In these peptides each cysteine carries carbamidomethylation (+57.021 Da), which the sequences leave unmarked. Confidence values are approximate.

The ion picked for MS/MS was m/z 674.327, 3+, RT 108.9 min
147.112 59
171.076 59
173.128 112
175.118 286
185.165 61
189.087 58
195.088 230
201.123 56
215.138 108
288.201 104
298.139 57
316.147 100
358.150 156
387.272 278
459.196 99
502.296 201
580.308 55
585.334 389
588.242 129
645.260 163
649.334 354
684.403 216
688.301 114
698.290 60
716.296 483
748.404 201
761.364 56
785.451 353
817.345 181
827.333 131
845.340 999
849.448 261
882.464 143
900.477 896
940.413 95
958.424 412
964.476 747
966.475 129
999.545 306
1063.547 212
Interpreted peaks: 175.12 (y_1) | 288.20 (y_2) | 387.27 (y_3) | 502.30 (y_4) | 649.33 (y_5) | 748.40 (y_6) | 849.45 (y_7) | 964.48 (y_8) | 1063.55 (y_9) | 195.09 (b_2) | 358.15 (b_3) | 459.20 (b_4) | 588.24 (b_5) | 645.26 (b_6) | 716.30 (b_7) | 845.34 (b_8) | 958.42 (b_9) | 585.33 (y_5-CH4SO) | 684.40 (y_6-CH4SO) | 785.45 (y_7-CH4SO) | 900.48 (y_8-CH4SO) | 999.55 (y_9-CH4SO) | 580.31 (y_10-NH3^2) | 698.29 (b_7-H2O) | 827.33 (b_8-H2O) | 940.41 (b_9-H2O) | 688.30 (a_7) | 817.35 (a_8) | 173.13 (int. TV-CO) | 201.12 (int. TV) | 298.14 (int. VDT-H2O) | 316.15 (int. VDT)
Potential peptides:
1) GHYTEGAELVDTVM[Oxidation]DVIR [99%]
Elemental formula: C86H137N23O31S
Share of listed intensity explained: 93%
Bonds covered: 16 of 17
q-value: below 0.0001
Protein's organism: Mytilus edulis
Precursor neutral mass: 2019.959 Da

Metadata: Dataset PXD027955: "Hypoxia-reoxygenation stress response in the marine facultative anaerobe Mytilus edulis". Origin (species): Mytilus edulis. The sample: material: digestive gland mitochondria; extract: phosphoprotein enrichment; treatment: hypoxia-reoxygenation (10 min anoxia, 15 min reoxygenation). Protease for the digest: trypsin. Data were collected on Q Exactive.